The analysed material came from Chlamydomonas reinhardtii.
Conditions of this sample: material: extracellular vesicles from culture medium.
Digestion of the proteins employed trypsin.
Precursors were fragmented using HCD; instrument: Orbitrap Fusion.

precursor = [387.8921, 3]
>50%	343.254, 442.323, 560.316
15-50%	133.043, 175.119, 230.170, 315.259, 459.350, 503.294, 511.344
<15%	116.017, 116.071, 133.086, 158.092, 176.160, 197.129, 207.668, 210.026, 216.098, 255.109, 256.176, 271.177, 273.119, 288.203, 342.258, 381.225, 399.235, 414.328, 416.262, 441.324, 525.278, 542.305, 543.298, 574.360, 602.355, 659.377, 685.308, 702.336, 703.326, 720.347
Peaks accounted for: y1 +R = 175.119; y2 +I = 288.203; y3 +Q = 416.262; y4 +S = 503.294; y5 +G = 560.316; y6 +C(+57.02) = 720.347; b1 +(+229.16)-L = 343.254; b2 +V = 442.323; b3 +C(+57.02) = 602.355; b4 +G = 659.377; y1-NH3 = 158.092; y2-NH3 = 271.177; y3-NH3 = 399.235; y5-H2O = 542.305; y6-H2O = 702.336; y6-NH3 = 703.326; a1 = 315.259; a2 = 414.328; a3 = 574.360; internal SQ = 216.098; internal GSQ-H2O = 255.109; internal GSQ = 273.119; imm C(cam) = 133.043; whole tag = 230.170
Rank 1: (+229.16)-LVC(+57.02)GSQIR
ID confidence: 99%
Modifications: a TMT 6/10/11-plex tag on the N-terminus and carbamidomethylation on C3
Theoretical neutral mass: 1160.6539 Da
Error: +0.5 ppm
Cleavages seen: 7 of 7
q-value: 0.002
Observed mass: 1160.654 Da